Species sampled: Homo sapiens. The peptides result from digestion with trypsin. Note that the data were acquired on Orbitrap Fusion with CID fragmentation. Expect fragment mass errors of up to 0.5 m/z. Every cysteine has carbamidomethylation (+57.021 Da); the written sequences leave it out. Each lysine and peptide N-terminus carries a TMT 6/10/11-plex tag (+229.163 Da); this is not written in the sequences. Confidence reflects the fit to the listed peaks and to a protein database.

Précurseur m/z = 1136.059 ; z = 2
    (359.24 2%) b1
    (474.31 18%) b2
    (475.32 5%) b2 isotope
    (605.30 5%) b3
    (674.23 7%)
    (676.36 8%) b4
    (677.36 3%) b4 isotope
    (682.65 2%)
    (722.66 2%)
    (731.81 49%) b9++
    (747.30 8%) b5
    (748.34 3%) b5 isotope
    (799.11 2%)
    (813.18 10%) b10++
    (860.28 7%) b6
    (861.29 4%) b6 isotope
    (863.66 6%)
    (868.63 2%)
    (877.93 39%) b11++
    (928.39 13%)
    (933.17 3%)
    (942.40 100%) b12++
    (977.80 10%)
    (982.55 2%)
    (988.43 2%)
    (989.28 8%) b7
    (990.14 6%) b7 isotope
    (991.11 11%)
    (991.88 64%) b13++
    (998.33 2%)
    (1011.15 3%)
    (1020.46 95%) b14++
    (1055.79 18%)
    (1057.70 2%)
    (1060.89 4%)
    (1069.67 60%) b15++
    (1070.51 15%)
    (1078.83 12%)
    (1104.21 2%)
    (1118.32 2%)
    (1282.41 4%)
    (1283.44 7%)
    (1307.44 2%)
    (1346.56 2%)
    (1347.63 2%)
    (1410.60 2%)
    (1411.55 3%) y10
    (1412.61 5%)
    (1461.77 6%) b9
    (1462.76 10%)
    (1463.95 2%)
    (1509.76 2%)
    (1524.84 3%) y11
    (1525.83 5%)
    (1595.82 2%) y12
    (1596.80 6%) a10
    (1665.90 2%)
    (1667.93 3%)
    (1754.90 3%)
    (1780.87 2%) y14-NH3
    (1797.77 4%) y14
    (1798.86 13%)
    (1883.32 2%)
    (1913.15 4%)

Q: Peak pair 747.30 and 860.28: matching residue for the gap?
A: The interval measures 112.98 and matches leucine or isoleucine (L/I), residue mass 113.08.

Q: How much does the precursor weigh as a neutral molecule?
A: 2270.103 Da [(m/z − 1.00728) × 2].

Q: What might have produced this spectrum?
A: EDMAALEKDYEEVGVD (prob. 99%)